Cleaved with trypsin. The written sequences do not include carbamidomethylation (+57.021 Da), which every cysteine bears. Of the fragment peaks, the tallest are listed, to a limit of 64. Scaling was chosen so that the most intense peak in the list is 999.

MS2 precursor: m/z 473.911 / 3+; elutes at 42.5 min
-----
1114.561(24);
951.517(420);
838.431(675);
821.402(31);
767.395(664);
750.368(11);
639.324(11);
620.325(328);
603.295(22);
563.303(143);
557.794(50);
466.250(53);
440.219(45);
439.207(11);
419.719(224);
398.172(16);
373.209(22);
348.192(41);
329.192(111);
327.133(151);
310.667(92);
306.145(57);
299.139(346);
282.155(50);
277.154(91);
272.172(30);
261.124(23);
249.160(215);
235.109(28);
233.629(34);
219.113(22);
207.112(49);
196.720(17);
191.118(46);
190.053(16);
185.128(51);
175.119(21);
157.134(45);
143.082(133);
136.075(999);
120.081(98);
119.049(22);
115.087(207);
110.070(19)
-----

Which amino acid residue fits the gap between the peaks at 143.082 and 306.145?
Gap 163.063: tyrosine (Y), residue mass 163.063.

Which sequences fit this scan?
{"AAYYIAFGPHGPR": 0.99}

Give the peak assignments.
- 175.12: y1
- 272.17: y2
- 329.19: y3
- 466.25: y4
- 233.63: y4²⁺
- 563.30: y5
- 282.16: y5²⁺
- 620.33: y6
- 310.67: y6²⁺
- 767.40: y7
- 838.43: y8
- 419.72: y8²⁺
- 951.52: y9
- 557.79: y10²⁺
- 639.32: y11²⁺
- 143.08: b2
- 306.15: b3
- 603.30: y6-NH3
- 750.37: y7-NH3
- 821.40: y8-NH3
- 115.09: a2
- 157.13: internal IA-CO
- 185.13: internal IA
- 191.12: internal AF-CO
- 207.11: internal AY-CO
- 219.11: internal AF
- 235.11: internal AY
- 249.16: internal YI-CO
- 277.15: internal YI
- 299.14: internal YY-CO
- 327.13: internal YY
- 348.19: internal YIA
- 398.17: internal AYY
- 439.21: internal FGPH
- 440.22: internal YYI
- 110.07: immonium H
- 120.08: immonium F
- 136.08: immonium Y

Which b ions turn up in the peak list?
b2 and b3.

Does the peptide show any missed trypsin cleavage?
Missed sites: 0.

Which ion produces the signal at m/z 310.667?
You are looking at y6²⁺ at m/z 310.667, which corresponds to the last 6 residues (GPHGPR), charge 2+.